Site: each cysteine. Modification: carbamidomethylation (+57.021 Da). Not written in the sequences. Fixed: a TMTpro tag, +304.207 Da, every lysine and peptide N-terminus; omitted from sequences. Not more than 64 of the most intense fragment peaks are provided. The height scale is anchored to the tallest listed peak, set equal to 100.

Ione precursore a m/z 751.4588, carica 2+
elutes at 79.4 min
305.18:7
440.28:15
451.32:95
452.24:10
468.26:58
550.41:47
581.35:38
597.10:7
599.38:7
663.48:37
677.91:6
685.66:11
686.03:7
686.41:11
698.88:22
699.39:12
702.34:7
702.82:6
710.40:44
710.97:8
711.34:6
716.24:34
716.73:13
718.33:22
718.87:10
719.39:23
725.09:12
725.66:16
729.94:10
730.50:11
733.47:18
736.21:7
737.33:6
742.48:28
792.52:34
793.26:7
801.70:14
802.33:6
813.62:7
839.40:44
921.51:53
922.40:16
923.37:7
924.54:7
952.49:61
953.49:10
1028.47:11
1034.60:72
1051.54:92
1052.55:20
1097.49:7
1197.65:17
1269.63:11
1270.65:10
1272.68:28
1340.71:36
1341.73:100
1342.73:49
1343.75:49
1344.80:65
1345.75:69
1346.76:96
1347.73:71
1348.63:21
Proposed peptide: YIEELVK
Estimated probability: 99%
Alternative assignments: nothing close
PTMs: only the fixed ones; Calculated mass: 1500.9049 Da; Precursor error: -1.2 ppm; Share of listed intensity explained: 44%; Cleavages seen: 6 of 6; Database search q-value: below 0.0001; Taxon: Streptomyces formicae; Order not shown by the fragments: none
Identified fragments: [(451.32, "y1"), (550.41, "y2"), (663.48, "y3"), (792.52, "y4"), (921.51, "y5"), (1034.60, "y6"), (468.26, "b1"), (581.35, "b2"), (710.40, "b3"), (839.40, "b4"), (952.49, "b5"), (1051.54, "b6"), (440.28, "a1"), (924.54, "a5"), (742.48, "precursor-H2O²⁺"), (452.24, "y1 isotope"), (922.40, "y5 isotope"), (953.49, "b5 isotope"), (1052.55, "b6 isotope")]

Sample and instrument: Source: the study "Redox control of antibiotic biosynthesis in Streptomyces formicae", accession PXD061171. Species: Streptomyces formicae. The sample: material: whole-cell biomass; medium: SFM agar; time: 5 days growth. Enzyme: trypsin. MS/MS on Orbitrap Eclipse, fragmentation by CID. Fragment tolerance: 0.5 m/z.